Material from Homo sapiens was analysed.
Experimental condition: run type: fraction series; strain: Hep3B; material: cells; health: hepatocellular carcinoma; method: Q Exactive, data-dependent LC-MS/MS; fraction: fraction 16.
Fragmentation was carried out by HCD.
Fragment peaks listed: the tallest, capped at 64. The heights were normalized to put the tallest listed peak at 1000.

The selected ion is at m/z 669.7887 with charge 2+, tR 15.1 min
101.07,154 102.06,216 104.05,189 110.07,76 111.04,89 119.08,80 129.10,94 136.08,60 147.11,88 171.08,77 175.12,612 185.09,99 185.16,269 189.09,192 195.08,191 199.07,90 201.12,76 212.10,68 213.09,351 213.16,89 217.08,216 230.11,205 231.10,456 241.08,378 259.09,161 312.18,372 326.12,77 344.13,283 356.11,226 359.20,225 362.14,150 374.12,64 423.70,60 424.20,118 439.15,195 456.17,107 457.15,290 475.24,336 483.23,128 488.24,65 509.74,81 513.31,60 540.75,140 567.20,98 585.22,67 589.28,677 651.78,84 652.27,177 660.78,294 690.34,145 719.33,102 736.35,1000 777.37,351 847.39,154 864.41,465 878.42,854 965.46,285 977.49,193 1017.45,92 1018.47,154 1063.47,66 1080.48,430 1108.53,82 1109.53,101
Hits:
1) EEDTQFNYHR (confident, 99%)
Molecular formula: C57H79N17O21; Calculated monoisotopic mass: 1337.5636 Da; Matched intensity: 60%; Bonds covered: 8 of 9; Protein: Structural maintenance of chromosomes protein 1A (SMC1A, Q14683); Protein positions: 179-188; Species: Homo sapiens; Precursor neutral mass: 1337.563 Da
Peak identities: 175.12 = y1, 312.18 = y2, 475.24 = y3, 589.28 = y4, 736.35 = y5, 864.41 = y6, 965.46 = y7, 483.23 = y7 2+, 1080.48 = y8, 540.75 = y8 2+, 259.09 = b2, 374.12 = b3, 719.33 = y5-NH3, 847.39 = y6-NH3, 424.20 = y6-NH3 2+, 1063.47 = y8-NH3, 241.08 = b2-H2O, 356.11 = b3-H2O, 457.15 = b4-H2O, 585.22 = b5-H2O, 102.06 = a1, 231.10 = a2, 660.78 = prec-H2O 2+, 189.09 = int DT-CO, 199.07 = int DT-H2O, 212.10 = int TQ-H2O, 217.08 = int DT, 230.11 = int TQ, 101.07 = imm. Q, 110.07 = imm. H, 136.08 = imm. Y